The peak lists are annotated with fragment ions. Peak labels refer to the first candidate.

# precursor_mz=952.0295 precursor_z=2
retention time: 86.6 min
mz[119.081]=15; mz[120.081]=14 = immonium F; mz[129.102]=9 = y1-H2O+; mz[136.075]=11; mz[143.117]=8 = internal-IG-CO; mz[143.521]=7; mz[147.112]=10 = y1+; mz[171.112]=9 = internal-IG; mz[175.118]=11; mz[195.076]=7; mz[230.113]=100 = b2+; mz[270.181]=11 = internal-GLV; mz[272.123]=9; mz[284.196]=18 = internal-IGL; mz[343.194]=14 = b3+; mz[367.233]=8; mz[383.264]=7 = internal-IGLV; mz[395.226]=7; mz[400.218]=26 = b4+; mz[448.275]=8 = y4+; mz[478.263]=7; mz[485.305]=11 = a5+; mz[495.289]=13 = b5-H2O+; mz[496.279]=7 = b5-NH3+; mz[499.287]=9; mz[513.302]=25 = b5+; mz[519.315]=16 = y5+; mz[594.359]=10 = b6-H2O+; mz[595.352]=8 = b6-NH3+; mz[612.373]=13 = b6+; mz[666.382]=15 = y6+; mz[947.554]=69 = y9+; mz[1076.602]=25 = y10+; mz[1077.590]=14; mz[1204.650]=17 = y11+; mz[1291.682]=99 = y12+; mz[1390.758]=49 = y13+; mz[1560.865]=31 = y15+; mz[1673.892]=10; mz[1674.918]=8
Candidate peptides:
#1 TQIGLVSQEPALFATSIK (0.99)
Mods: none | Calculated monoisotopic mass: 1902.0462 Da | Bond coverage: 12 of 17 | Order taken from the database: T1-Q2, P10-L12, T15-I17

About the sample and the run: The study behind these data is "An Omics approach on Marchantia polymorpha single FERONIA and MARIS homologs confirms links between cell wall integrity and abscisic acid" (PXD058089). Sample from Marchantia polymorpha. Cleaved with trypsin. Recorded with HCD fragmentation (instrument: Q Exactive Plus).